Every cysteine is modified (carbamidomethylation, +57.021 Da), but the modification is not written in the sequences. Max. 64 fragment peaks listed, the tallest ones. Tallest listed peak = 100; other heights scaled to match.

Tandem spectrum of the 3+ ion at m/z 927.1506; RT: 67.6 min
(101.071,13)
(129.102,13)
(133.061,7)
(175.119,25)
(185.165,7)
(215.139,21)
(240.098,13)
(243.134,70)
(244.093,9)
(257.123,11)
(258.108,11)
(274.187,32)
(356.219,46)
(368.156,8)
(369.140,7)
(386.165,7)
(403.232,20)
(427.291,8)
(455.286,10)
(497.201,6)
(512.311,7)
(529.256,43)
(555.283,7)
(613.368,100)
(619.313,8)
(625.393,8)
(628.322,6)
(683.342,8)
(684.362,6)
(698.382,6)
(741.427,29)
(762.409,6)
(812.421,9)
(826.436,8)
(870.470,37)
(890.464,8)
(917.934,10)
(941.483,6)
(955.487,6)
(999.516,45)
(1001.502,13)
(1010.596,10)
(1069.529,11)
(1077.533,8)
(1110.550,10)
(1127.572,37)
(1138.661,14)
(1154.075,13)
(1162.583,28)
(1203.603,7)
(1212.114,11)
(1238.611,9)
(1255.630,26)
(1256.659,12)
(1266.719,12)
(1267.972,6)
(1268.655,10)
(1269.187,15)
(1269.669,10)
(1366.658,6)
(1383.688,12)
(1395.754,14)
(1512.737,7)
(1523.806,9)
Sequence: IELVGLKEQQQEEQQEEQPLEVR (99%)
Bond coverage: 18 of 22 | Neutral mass: 2778.430 Da | Peptide ends: one end was not made by the enzyme
Matched peaks: y1+ = 175.119; y2+ = 274.187; y3+ = 403.232; y5+ = 613.368; y6+ = 741.427; y7+ = 870.470; y8+ = 999.516; y9+ = 1127.572; y10+ = 1255.630; y10++ = 628.322; b2+ = 243.134; b3+ = 356.219; b4+ = 455.286; b5+ = 512.311; b6+ = 625.393; b9+ = 1010.596; b10+ = 1138.661; b11+ = 1266.719; b12+ = 1395.754; b12++ = 698.382; b16++ = 955.487; y9-NH3+ = 1110.550; y9-H2O++ = 555.283; y10-NH3+ = 1238.611; y10-H2O++ = 619.313; y11-H2O+ = 1366.658; y19-H2O++ = 1154.075; y20-H2O++ = 1203.603; a2+ = 215.139; a4+ = 427.291; EQ-H2O internal = 240.098; QQ internal = 257.123; EQ internal = 258.108; EQQ-H2O internal = 368.156; EQQ internal = 386.165; Q immonium = 101.071

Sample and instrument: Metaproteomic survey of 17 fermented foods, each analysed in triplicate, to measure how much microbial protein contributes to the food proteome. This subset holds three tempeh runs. Sample details: material: tempeh; extract: SDS lysate, S-Trap tryptic peptides. Proteolysis was carried out with trypsin. The instrument was Orbitrap Exploris 480, and the fragmentation method was HCD.